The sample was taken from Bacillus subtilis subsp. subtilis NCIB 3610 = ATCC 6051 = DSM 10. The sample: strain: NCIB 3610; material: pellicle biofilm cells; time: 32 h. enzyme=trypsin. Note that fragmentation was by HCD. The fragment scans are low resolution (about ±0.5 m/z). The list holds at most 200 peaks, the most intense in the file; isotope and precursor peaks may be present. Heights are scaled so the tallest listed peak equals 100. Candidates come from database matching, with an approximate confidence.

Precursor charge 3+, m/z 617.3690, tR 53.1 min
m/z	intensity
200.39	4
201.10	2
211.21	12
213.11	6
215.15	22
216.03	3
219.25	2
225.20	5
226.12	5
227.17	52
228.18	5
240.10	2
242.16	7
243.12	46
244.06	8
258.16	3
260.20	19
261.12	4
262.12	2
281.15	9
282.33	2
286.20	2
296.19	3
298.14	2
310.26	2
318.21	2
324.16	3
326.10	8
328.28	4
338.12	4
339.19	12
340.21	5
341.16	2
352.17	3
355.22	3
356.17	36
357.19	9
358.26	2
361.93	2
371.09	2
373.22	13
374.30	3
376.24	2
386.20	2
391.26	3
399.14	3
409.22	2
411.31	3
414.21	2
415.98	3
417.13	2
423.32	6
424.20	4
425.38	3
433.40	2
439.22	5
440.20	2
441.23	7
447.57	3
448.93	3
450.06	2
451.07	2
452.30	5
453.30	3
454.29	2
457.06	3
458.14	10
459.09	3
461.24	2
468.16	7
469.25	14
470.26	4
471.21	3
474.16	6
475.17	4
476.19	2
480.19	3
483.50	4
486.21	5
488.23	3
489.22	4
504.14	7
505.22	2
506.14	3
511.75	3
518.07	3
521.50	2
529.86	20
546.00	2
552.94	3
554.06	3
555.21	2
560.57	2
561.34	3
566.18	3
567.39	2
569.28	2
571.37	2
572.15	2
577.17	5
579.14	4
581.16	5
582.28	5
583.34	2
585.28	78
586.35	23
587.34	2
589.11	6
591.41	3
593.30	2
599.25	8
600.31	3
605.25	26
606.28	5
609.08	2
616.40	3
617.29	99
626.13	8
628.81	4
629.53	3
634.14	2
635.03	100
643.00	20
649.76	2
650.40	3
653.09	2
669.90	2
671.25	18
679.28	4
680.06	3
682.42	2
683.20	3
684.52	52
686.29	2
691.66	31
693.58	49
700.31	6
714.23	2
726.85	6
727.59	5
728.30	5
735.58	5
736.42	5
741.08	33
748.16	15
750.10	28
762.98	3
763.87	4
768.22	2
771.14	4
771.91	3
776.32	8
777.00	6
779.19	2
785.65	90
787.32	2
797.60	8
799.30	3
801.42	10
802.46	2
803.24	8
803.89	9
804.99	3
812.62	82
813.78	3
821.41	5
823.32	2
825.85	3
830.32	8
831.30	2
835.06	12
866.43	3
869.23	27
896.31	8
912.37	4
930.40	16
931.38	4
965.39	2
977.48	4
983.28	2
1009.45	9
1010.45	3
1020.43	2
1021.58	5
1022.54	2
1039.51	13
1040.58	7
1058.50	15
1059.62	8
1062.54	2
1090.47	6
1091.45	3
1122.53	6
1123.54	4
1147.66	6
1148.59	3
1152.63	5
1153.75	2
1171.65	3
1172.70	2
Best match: LLEIIPIKETDPDILK [high]
Molecular formula: C86H148N18O26
Explained intensity: 36%
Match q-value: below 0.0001
Protein's organism: Bacillus subtilis
Observed mass: 1849.085 Da
Stretches of unproven order: L15-K16
Peak assignments: 635.03 = y11 2+, 812.62 = y14 2+, 585.28 = y5, 227.17 = b2, 243.12 = y2-NH3, 356.17 = b3, 691.66 = y12 2+, 869.23 = y15 2+, 529.86 = y9 2+, 260.20 = y2, 930.40 = y8, 748.16 = y13 2+, 1058.50 = y9, 469.25 = b4, 373.22 = y3, 801.42 = y7, 357.19 = b3 isotope, 803.89 = y14-NH3 2+ or y14-H2O 2+, 1059.62 = y9 isotope, 700.31 = y6, 931.38 = y8 isotope, 1171.65 = y10, 374.30 = y3 isotope, 488.23 = y4, 1172.70 = y10 isotope, 802.46 = y7 isotope